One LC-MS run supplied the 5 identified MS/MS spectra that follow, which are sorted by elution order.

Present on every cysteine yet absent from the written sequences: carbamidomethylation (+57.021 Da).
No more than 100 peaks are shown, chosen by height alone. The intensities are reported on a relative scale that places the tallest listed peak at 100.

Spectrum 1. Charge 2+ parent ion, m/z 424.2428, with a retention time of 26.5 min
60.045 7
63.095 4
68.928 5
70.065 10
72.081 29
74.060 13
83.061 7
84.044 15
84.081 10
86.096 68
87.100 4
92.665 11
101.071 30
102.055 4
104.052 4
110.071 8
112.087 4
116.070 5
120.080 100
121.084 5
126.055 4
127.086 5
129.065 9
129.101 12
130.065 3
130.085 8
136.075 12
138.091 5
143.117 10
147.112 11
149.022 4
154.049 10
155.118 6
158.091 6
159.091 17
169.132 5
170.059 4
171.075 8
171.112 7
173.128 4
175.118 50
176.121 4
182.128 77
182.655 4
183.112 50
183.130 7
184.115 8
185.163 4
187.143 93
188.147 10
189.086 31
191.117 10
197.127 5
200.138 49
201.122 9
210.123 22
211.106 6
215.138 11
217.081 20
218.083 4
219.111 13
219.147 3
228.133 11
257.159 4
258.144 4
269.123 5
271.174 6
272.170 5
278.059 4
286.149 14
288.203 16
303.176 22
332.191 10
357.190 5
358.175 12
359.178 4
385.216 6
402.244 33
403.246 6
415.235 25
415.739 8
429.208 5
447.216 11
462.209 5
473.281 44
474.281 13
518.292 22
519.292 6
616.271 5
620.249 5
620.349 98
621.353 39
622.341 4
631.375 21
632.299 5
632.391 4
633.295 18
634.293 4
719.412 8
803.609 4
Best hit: QVFAVQR
How sure: 99%
Peak annotations:
- y1, 175.118
- y2, 303.176
- y3, 402.244
- y4, 473.281
- y5, 620.349
- y6, 719.412
- b2, 228.133
- y1-NH3, 158.091
- y2-NH3, 286.149
- y3-NH3, 385.216
- b2-H2O, 210.123
- b2-NH3, 211.106
- b3-H2O, 357.190
- b3-NH3, 358.175
- b4-NH3, 429.208
- a1, 101.071
- a2, 200.138
- precursor-H2O(2+), 415.235
- int AV-CO, 143.117
- int AV, 171.112
- int FA-CO, 191.117
- int FA, 219.111
- immonium V, 72.081
- immonium Q-NH3, 84.044
- immonium R-NH3, 112.087
- immonium F, 120.080
- immonium F+i, 121.084
- y1+i, 176.121
- b3-NH3+i, 359.178
- y3+i, 403.246
- precursor-H2O(2+)+i, 415.739
- y4+i, 474.281
- y5+i, 621.353

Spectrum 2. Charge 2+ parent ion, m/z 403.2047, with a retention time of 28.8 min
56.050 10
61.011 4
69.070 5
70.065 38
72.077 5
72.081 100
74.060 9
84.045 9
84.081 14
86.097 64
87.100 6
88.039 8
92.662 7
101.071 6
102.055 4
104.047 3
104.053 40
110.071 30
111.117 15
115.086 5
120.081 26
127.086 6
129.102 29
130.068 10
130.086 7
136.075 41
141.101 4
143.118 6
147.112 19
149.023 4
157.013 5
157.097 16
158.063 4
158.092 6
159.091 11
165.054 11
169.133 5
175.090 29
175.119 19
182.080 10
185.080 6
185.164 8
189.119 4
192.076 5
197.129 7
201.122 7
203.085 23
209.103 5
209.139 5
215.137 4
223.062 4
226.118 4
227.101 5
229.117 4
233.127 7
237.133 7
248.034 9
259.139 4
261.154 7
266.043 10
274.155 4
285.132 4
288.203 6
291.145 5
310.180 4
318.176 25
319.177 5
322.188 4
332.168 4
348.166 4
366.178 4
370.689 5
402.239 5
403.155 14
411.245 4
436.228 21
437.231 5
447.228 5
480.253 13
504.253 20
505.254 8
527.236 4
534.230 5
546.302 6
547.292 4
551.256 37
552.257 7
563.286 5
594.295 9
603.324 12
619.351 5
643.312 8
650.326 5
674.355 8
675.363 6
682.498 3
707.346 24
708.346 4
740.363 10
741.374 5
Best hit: MAVWGNK
How sure: 99%
Peak annotations:
- y1, 147.112
- y2, 261.154
- y3, 318.176
- y4, 504.253
- y5, 603.324
- y6, 674.355
- b2, 203.085
- y1-H2O, 129.102
- y1-NH3, 130.086
- b5-H2O, 527.236
- a2, 175.090
- a3, 274.155
- immonium V, 72.081
- immonium K-NH3, 84.081
- immonium M, 104.053
- immonium W, 159.091
- y3+i, 319.177
- y4+i, 505.254
- y6+i, 675.363

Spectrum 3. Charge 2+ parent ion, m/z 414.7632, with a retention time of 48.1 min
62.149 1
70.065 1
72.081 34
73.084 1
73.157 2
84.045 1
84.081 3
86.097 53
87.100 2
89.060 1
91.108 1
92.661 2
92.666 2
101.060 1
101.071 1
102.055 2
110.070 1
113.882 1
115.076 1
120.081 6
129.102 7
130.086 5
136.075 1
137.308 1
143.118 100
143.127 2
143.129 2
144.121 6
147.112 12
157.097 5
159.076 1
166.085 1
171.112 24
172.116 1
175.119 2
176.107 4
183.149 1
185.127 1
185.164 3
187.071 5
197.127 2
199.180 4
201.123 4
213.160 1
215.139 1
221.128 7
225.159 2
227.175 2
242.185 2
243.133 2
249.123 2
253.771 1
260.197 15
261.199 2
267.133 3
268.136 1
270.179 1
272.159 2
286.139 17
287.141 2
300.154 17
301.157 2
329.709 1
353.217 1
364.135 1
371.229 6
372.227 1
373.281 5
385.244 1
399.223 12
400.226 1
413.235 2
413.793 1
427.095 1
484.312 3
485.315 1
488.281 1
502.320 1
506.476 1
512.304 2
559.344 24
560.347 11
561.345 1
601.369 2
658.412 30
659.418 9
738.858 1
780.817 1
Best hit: GLVGEIIK
How sure: 98%
Peak annotations:
- y1, 147.112
- y2, 260.197
- y3, 373.281
- y4, 502.320
- y5, 559.344
- y6, 658.412
- y6(2+), 329.709
- b2, 171.112
- b3, 270.179
- y1-H2O, 129.102
- y1-NH3, 130.086
- y4-H2O, 484.312
- a2, 143.118
- a3, 242.185
- int VG, 157.097
- int GE-CO, 159.076
- int LV-CO, 185.164
- int GE, 187.071
- int II-CO, 199.180
- int LV, 213.160
- int EI-CO, 215.139
- int II, 227.175
- int EI, 243.133
- int VGE, 286.139
- int GEI, 300.154
- int LVGE, 399.223
- int GEII, 413.235
- immonium V, 72.081
- immonium E-H2O, 84.045
- immonium K-NH3, 84.081
- immonium L/I, 86.097
- immonium E, 102.055
- immonium V+i, 73.084
- immonium L/I+i, 87.100
- a2+i, 144.121
- b2+i, 172.116
- y2+i, 261.199
- int VGE+i, 287.141
- int GEI+i, 301.157
- int LVGE+i, 400.226
- y4-H2O+i, 485.315
- y5+i, 560.347
- y6+i, 659.418

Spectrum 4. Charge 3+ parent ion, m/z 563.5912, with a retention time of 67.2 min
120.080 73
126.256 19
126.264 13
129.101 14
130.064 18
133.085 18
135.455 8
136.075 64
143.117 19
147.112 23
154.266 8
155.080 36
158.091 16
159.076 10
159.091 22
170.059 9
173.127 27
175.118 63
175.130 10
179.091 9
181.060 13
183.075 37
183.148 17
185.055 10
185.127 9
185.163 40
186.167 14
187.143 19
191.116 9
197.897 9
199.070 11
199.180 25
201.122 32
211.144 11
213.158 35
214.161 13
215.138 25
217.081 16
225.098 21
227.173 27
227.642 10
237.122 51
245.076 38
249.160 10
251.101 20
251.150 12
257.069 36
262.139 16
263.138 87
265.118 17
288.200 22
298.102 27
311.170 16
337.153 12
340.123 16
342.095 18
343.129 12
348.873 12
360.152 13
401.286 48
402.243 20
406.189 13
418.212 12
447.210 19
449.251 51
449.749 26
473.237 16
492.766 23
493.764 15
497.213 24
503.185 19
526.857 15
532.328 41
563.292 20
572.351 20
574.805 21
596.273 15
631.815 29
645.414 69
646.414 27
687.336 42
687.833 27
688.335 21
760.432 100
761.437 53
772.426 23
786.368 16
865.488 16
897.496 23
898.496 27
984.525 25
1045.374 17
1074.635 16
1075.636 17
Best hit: (-17.03)-QADEDYSHDLMLLR
How sure: 99%
Peak annotations:
- y1, 175.118
- y2, 288.200
- y3, 401.286
- y4, 532.328
- y5, 645.414
- y6, 760.432
- y7, 897.496
- y7(2+), 449.251
- y8, 984.525
- y8(2+), 492.766
- y10(2+), 631.815
- b2, 183.075
- b3, 298.102
- y1-NH3, 158.091
- y11-H2O(2+), 687.336
- a2, 155.080
- int SHD, 340.123
- int HDLM, 497.213
- int DYSH, 503.185
- immonium Y, 136.075
- y7(2+)+i, 449.749
- y5+i, 646.414
- y11-H2O(2+)+i, 687.833
- y11-H2O(2+)+2i, 688.335
- y6+i, 761.437
- y7+i, 898.496

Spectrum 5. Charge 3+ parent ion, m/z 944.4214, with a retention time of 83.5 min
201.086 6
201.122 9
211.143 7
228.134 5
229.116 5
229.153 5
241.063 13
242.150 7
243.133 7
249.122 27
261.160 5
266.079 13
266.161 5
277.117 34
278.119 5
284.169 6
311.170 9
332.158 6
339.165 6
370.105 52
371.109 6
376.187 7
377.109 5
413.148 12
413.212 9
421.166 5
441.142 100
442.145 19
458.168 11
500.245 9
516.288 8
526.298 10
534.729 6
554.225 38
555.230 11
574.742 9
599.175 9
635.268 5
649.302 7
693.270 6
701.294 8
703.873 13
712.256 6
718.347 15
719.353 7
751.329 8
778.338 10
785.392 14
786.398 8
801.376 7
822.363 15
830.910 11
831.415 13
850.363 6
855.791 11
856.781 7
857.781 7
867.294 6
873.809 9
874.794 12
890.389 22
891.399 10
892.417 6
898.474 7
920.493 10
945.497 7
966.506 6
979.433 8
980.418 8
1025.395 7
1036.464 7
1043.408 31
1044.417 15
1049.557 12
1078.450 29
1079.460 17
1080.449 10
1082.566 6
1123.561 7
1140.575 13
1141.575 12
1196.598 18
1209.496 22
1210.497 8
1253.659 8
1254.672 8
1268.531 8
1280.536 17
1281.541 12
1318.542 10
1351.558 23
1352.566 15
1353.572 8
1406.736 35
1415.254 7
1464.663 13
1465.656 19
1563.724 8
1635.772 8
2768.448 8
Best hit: FEVEDGYDLEAVLAAMGMGDAFSEHK
How sure: 99%
Peak annotations:
- y2, 284.169
- y3, 413.212
- y4, 500.245
- y6, 718.347
- y8, 890.389
- y10, 1078.450
- y11, 1209.496
- y12, 1280.536
- y13, 1351.558
- y14, 1464.663
- y15, 1563.724
- b2, 277.117
- b3, 376.187
- b11, 1268.531
- y2-H2O, 266.161
- a2, 249.122
- b2+i, 278.119
- y6+i, 719.353
- y8+i, 891.399
- y10+i, 1079.460
- y11+i, 1210.497
- y12+i, 1281.541
- y13+i, 1352.566
- y13+2i, 1353.572
- y14+i, 1465.656

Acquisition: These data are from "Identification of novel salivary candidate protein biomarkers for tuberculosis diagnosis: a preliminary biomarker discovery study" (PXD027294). Organism(s): Homo sapiens. Conditions of this sample: material: saliva. enzyme=trypsin. Data were collected with HCD fragmentation on Q Exactive.